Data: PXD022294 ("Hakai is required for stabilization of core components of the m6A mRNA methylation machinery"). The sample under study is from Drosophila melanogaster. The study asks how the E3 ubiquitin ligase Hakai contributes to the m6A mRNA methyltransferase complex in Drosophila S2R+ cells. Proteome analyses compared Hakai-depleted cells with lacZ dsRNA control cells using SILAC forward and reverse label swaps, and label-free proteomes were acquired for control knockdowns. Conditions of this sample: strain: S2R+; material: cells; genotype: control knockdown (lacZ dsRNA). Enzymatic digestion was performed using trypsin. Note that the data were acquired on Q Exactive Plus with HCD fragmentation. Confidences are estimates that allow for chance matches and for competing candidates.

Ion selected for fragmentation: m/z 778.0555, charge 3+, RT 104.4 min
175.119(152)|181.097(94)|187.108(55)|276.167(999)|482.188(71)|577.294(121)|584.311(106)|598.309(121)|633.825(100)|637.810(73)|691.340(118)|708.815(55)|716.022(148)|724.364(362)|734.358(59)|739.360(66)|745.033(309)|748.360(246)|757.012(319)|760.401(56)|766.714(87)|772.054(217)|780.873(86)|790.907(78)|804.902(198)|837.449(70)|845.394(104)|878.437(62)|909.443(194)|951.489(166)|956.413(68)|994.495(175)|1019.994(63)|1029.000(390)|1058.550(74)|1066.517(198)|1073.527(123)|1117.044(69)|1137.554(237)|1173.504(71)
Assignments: y1 +R at 175.119 | y2 +T at 276.167 | y5 +SVD at 577.294 | y6 +F at 724.364 | y7 +I at 837.449 | y8 +N at 951.489 | y9 +D at 1066.517 | y10 +A at 1137.554 | y11^2 +H at 637.810 | y14^2 +GQT at 780.873 | y15^2 +E at 845.394 | y16^2 +K at 909.443 | y18^2 +GL at 994.495 | y20^2 +GT at 1073.527 | y20^3 at 716.022 | y21^2 +S at 1117.044 | y21^3 at 745.033 | b2 +VS at 187.108 | b11 at 1058.550 | b12^2 +H at 598.309 | b13^2 +A at 633.825 | b14^2 +D at 691.340 | b15^2 +N at 748.360 | b16^2 +I at 804.902 | b17^2 +F at 878.437 | b20^2 +SVD at 1029.000 | b15-18^2 at 739.360 | b20-18^2 at 1019.994 | parent-18^3 at 772.054
Interpretation: VSGTGLKEGQTHADNIFSVDTR, probability 0.99
Modifications: none; Calculated monoisotopic mass: 2331.1455 Da; Matched intensity: 83%; Bonds covered: 15 of 21; Neutral mass: 2331.145 Da; Stretches of unproven order: G3-T4, G5-L6, G9-T11, S18-D20